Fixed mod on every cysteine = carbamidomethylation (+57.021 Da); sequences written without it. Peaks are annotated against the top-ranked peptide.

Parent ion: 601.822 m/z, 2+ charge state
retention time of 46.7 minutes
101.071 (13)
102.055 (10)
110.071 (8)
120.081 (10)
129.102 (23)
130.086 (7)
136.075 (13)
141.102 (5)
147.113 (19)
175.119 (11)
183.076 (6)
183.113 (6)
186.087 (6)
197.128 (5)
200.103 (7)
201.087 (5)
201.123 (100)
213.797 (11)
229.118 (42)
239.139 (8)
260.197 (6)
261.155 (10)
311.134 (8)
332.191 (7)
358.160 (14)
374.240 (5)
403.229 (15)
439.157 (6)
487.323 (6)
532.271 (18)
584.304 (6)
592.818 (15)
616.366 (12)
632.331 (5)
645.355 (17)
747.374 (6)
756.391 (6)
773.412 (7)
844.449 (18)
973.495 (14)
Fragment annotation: {"101.071": "a1", "102.055": "imm E", "129.102": "y1-H2O", "130.086": "y1-NH3", "147.113": "y1", "186.087": "b2", "260.197": "y2", "374.240": "y3", "487.323": "y4", "592.818": "precursor-H2O²⁺", "616.366": "y5"}
Proposed peptide: QGSNSIEINIK 0.99
Modifications: none | Molecular formula: C50H87N15O19 | Theoretical neutral mass: 1201.6303 Da | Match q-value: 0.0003 | Protein: LIM and calponin homology domains-containing protein 1 (Limch1, Q3UH68) | Residues: 609-619 | Protein's organism: Mus musculus | Measured neutral mass: 1201.629 Da
Another precursor seems to contribute: DLEAQIEAANK (2+, m/z 601.31): b2 229.118, y2 261.155, y3 332.191, b3 358.160, y4 403.229, y5 532.271, y6 645.355, y7 773.412, y8 844.449, y9 973.495

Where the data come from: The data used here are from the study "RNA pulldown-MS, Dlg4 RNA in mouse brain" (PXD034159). Biological source: Mus musculus. Adult mouse brain lysate incubated with 5'-biotin RNA probes (A or m6A) on streptavidin-agarose, washed, eluted with free biotin; LC-MS/MS on Q Exactive HF, some runs by MudPIT. Conditions of this sample: material: brain lysate; extract: RNA pulldown eluate (biotin elution). Cleaved with trypsin. Note that the instrument was Q Exactive HF.